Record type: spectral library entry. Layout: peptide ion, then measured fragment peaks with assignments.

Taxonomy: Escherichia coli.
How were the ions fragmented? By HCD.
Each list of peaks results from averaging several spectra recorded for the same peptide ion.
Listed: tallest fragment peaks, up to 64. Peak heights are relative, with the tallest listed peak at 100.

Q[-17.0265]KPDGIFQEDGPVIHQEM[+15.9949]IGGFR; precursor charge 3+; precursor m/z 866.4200
[120.081, 24] [immonium F]
[129.103, 26]
[136.076, 10]
[147.113, 13]
[173.129, 23]
[175.119, 38] [y1]
[187.108, 11]
[201.124, 21]
[214.118, 14]
[215.140, 49]
[227.176, 11]
[240.135, 22] [b2]
[243.134, 100]
[263.140, 20]
[301.188, 10]
[315.167, 14]
[337.187, 10] [b3]
[338.183, 17]
[355.199, 16]
[383.188, 10] [internal PDGI]
[431.236, 14]
[436.228, 11] [y4]
[452.213, 17] [b4]
[469.223, 13]
[488.259, 27]
[545.762, 16] [y9++]
[594.317, 10] [a6]
[600.264, 14]
[622.318, 14] [b6]
[655.330, 13]
[657.330, 10]
[688.377, 22]
[696.356, 12] [y6]
[696.875, 11] [y13-CH4SO++]
[705.364, 10]
[728.875, 16] [y13++]
[759.413, 49]
[761.402, 12] [y7-CH4SO]
[786.348, 17]
[825.392, 11] [y7]
[845.427, 18]
[889.451, 13] [y8-CH4SO]
[902.378, 11]
[907.466, 41]
[939.492, 10]
[953.455, 13] [y8]
[956.479, 11] [y17-CH4SO++]
[986.548, 15]
[988.484, 10] [y17++]
[1006.538, 24]
[1026.517, 16] [y9-CH4SO]
[1077.569, 60]
[1088.441, 17]
[1089.428, 10]
[1090.506, 13] [y9]
[1117.589, 11]
[1188.631, 10]
[1190.655, 14]
[1202.492, 19]
[1203.476, 11]
[1303.528, 16]
[1389.546, 12]
[1390.561, 29]
[1489.622, 14]
Reliability: 99%

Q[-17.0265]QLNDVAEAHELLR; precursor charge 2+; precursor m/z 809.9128
[120.081, 17]
[129.066, 12]
[129.102, 26]
[130.087, 10]
[136.076, 21]
[143.118, 9] [internal VA-CO]
[147.113, 16]
[155.081, 5]
[158.092, 6] [y1-NH3]
[169.097, 6]
[169.134, 9]
[171.113, 11] [internal VA]
[175.119, 44] [y1]
[183.113, 8]
[183.149, 7]
[185.165, 6]
[187.108, 6]
[197.129, 13]
[200.139, 7] [internal LN-CO]
[201.123, 10]
[212.103, 14] [a2]
[215.139, 8] [internal EL-CO]
[226.119, 10]
[228.135, 24] [internal LN]
[230.077, 13] [internal ND]
[240.098, 53] [b2]
[243.134, 6] [internal EL]
[288.203, 12] [y2]
[308.161, 6]
[325.187, 16] [a3]
[326.135, 10]
[329.146, 7] [internal NDV]
[343.161, 29] [internal LND]
[353.182, 29] [b3]
[397.209, 6]
[401.287, 17] [y3]
[422.204, 10]
[467.228, 8] [b4]
[469.757, 7] [y8++]
[519.292, 9] [y9++]
[530.331, 18] [y4]
[548.200, 6]
[565.226, 15] [b5-NH3]
[582.252, 59] [b5]
[633.826, 8] [y11++]
[636.300, 8]
[667.390, 30] [y5]
[681.321, 10] [b6]
[738.427, 45] [y6]
[801.402, 13] [precursor-NH3++]
[849.458, 6] [y7-H2O]
[867.469, 43] [y7]
[938.506, 100] [y8]
[948.494, 9]
[1037.575, 28] [y9]
[1152.602, 24] [y10]
[1249.629, 6] [y11-NH3]
[1266.646, 18] [y11]
[1277.618, 6]
Reliability: 99%

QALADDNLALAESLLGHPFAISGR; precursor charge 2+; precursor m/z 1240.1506
[175.119, 15] [y1]
[183.149, 12]
[211.144, 11]
[212.103, 38]
[217.135, 9]
[228.135, 9] [internal NL]
[229.155, 100]
[232.141, 8] [y2]
[244.130, 19]
[284.125, 13]
[296.161, 9] [b3-NH3]
[313.188, 11] [b3]
[319.173, 24] [y3]
[344.183, 19]
[360.193, 11]
[383.230, 14]
[397.208, 11]
[428.214, 12]
[432.257, 10] [y4]
[440.251, 60]
[503.294, 12] [y5]
[527.283, 18]
[583.326, 18]
[596.269, 10] [b6-H2O]
[625.320, 9]
[657.394, 9]
[711.291, 12] [b7-NH3]
[747.416, 98] [y7]
[824.378, 34] [b8-NH3]
[825.394, 11] [b8-NH3 isotope]
[827.432, 22]
[852.484, 18]
[884.474, 22] [y8]
[895.419, 20] [b9-NH3]
[912.443, 10] [b9]
[926.496, 9]
[941.497, 52] [y9]
[1008.504, 10] [b10-NH3]
[1025.527, 11] [b10]
[1040.579, 13]
[1041.580, 30]
[1054.580, 27] [y10]
[1167.662, 14] [y11]
[1218.686, 19]
[1222.634, 12]
[1231.158, 29] [precursor-H2O++]
[1231.645, 76] [precursor-NH3++]
[1254.692, 33] [y12]
[1358.674, 11]
[1383.744, 35] [y13]
[1411.761, 20]
[1454.778, 59] [y14]
[1538.810, 12] [b15]
[1539.809, 15] [b15 isotope]
[1556.812, 14]
[1567.863, 42] [y15]
[1638.895, 44] [y16]
[1732.877, 12] [b17]
[1751.986, 10] [y17]
[1755.979, 23]
[1811.951, 10]
[1828.947, 59]
[1866.027, 10] [y18]
[1900.975, 9]
Reliability: 99%

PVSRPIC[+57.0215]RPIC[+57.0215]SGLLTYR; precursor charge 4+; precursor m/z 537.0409
[101.071, 5]
[104.053, 8]
[120.081, 17]
[129.102, 21]
[130.086, 7]
[134.993, 6]
[136.076, 17] [immonium Y]
[141.102, 6]
[147.113, 13]
[159.077, 5]
[169.097, 6]
[169.134, 32] [a2]
[171.113, 7] [internal GL]
[173.128, 5]
[175.120, 23] [y1]
[197.129, 10] [b2]
[199.181, 5]
[201.123, 8]
[203.122, 17]
[209.128, 8]
[213.086, 5]
[215.139, 5] [internal LT]
[216.141, 12]
[216.170, 7]
[225.124, 5]
[231.117, 5]
[272.170, 7]
[303.430, 19]
[333.191, 6]
[338.183, 8] [y2]
[439.231, 31] [y3]
[494.253, 7] [b13+++]
[518.792, 10]
[527.793, 15]
[528.289, 23]
[528.767, 55]
[552.313, 28] [y4]
[561.771, 8]
[566.276, 7]
[567.302, 9]
[590.312, 6] [y10++]
[650.345, 88] [y16+++]
[677.362, 8]
[683.368, 100] [y17+++]
[689.380, 7]
[691.370, 22]
[699.845, 5]
[700.358, 6]
[721.338, 16]
[723.358, 5]
[724.370, 6]
[726.884, 6]
[727.392, 8]
[732.367, 5] [b13-NH3++]
[740.881, 44] [b13++]
[743.446, 8]
[756.857, 19]
[760.411, 10]
[783.427, 16]
[797.416, 23] [b14++]
[831.415, 5]
[853.442, 11] [y14++]
[864.458, 8]
[873.503, 7]
Reliability: 99%

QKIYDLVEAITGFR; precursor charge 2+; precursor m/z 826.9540
[120.081, 76] [immonium F]
[129.102, 100]
[130.086, 13]
[136.076, 94] [immonium Y]
[147.113, 27]
[159.092, 24]
[171.113, 12]
[173.129, 51]
[175.119, 62] [y1]
[183.149, 53]
[185.165, 12]
[197.128, 14] [internal IT-H2O]
[201.123, 38]
[211.144, 28]
[215.139, 13] [internal IT]
[222.124, 19]
[232.140, 20]
[233.165, 67]
[239.150, 96] [b2-H2O]
[240.133, 84] [b2-NH3]
[242.150, 20]
[257.161, 19] [b2]
[260.197, 12]
[261.159, 63]
[270.109, 62]
[270.181, 12]
[272.163, 30] [internal ITG]
[276.166, 12]
[301.187, 39]
[304.162, 97]
[318.146, 13]
[335.208, 16]
[352.234, 17] [b3-H2O]
[353.219, 35] [b3-NH3]
[370.245, 62] [b3]
[379.208, 12] [y3]
[391.198, 12]
[403.200, 21]
[480.256, 21] [y4]
[516.285, 15] [b4-NH3]
[593.339, 14] [y5]
[601.373, 25]
[630.326, 16] [b5-H2O]
[631.321, 24]
[661.335, 37]
[664.378, 32] [y6]
[793.420, 57] [y7]
[813.427, 87]
[817.950, 67] [precursor-H2O++]
[818.450, 79] [precursor-H2O++ isotope]
[837.105, 40]
[874.451, 29]
[874.798, 23]
[875.440, 22]
[892.488, 57] [y8]
[1003.520, 16]
[1005.572, 53] [y9]
[1103.575, 24] [y10-NH3]
[1111.525, 61]
[1120.599, 52] [y10]
[1132.557, 16]
[1283.663, 100] [y11]
[1321.661, 37]
[1396.749, 69] [y12]
Reliability: 99%